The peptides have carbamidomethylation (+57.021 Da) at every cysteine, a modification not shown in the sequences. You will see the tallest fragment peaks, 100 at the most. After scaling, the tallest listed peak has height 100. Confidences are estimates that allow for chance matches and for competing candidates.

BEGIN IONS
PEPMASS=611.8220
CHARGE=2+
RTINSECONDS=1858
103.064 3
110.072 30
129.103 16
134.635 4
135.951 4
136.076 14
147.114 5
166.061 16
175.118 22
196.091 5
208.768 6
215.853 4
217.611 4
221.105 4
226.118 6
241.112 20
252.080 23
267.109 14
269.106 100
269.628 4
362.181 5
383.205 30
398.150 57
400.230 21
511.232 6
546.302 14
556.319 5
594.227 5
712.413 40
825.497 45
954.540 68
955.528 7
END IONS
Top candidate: MHELVGGVPQR
Match probability: 0.99
Chemical formula: C52H87N17O15S
Theoretical neutral mass: 1221.6288 Da
Error: +0.5 ppm
Matched intensity: 79%
Protein match: Protein FAM151A (FAM151A, Q8WW52)
Position in protein: 231-241
Peaks accounted for:
ion	m/z
immonium H	110.072
y1	175.118
int(PQ)	226.118
a2	241.112
int(HE)	267.109
b2	269.106
y3-NH3	383.205
b3	398.150
y3	400.230
b4	511.232
y10++	546.302
y5	556.319
y7	712.413
y8	825.497
y9	954.540

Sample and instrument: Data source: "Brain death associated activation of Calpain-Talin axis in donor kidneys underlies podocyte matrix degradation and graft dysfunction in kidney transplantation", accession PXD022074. Source organism: Homo sapiens. Sample details: run type: fraction series; material: kidney cortex biopsy, pooled; fraction: gel slice 13. Digest: trypsin. The instrument was Q Exactive HF.